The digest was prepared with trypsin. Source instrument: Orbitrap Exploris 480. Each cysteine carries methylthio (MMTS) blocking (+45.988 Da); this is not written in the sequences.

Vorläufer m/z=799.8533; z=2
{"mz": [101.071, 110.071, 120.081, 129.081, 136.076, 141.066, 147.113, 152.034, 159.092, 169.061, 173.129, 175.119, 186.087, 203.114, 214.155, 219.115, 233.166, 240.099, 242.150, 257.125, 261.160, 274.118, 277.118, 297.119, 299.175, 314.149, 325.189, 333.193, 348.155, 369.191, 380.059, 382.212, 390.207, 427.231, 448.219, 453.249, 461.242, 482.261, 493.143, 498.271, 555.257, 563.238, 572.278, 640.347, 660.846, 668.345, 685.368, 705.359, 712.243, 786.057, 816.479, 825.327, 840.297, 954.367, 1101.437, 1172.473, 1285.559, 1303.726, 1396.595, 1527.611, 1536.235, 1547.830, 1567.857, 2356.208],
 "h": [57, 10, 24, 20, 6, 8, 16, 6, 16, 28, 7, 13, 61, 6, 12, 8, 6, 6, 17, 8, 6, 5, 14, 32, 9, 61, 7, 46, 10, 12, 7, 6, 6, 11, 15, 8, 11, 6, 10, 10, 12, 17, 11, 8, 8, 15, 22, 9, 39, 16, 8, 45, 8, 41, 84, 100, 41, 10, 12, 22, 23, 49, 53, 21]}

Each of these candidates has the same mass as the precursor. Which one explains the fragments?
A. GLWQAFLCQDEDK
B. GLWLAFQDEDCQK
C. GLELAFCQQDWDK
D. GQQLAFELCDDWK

The peptide is GQQLAFELCDDWK (D). Matches (b and y ions) = 1 for A, 1 for B, 3 for C and 13 for D.

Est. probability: 99%
Peak annotations:
101.071 imm(Q)
120.081 imm(F)
147.113 y1
159.092 imm(W)
169.061 b2-17
186.087 b2
214.155 int QL-28
219.115 int AF
242.150 int QL
257.125 int QQ
277.118 int FE
297.119 b3-17
314.149 b3
333.193 y2
348.155 int AFE
380.059 int CDD
427.231 b4
448.219 y3
461.242 int LAFE
493.143 int LCDD
498.271 b5
712.243 y5
825.327 y6
954.367 y7
1101.437 y8
1172.473 y9
1285.559 y10
1396.595 y11-17